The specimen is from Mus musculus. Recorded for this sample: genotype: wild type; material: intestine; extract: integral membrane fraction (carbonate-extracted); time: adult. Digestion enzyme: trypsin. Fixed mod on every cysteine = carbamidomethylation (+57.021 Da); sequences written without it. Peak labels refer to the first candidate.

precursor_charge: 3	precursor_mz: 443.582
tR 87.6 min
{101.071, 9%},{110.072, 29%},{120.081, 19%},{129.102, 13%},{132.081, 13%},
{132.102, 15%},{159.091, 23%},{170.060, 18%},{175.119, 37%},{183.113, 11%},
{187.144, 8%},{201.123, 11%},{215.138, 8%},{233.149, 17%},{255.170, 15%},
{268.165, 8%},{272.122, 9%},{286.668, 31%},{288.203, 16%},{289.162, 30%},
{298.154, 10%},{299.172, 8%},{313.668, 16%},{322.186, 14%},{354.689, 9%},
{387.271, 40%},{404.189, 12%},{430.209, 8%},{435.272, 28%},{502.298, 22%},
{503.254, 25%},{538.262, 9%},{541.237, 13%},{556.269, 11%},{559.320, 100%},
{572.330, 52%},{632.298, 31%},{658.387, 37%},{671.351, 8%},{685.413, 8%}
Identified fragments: {"y1 +R": 175.119, "y2 +I": 288.203, "y3 +V": 387.271, "y4 +D": 502.298, "y5 +G": 559.320, "y6 +V": 658.387, "b3 +WKD": 430.209, "b5 +IQ": 671.351, "b2-NH3": 298.154, "VGD internal": 272.122, "immonium Q": 101.071, "immonium W": 159.091}
What it could be:
- WKDIQVGDVIR, 99%
Share of listed intensity explained: 40%
Bond coverage: 7 of 10
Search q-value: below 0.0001
Protein: Phospholipid-transporting ATPase IC (Atp8b1, Q148W0)
Protein positions: 191-201
Protein's organism: Mus musculus
Residues whose order the peaks leave open: W1-D3, I4-Q5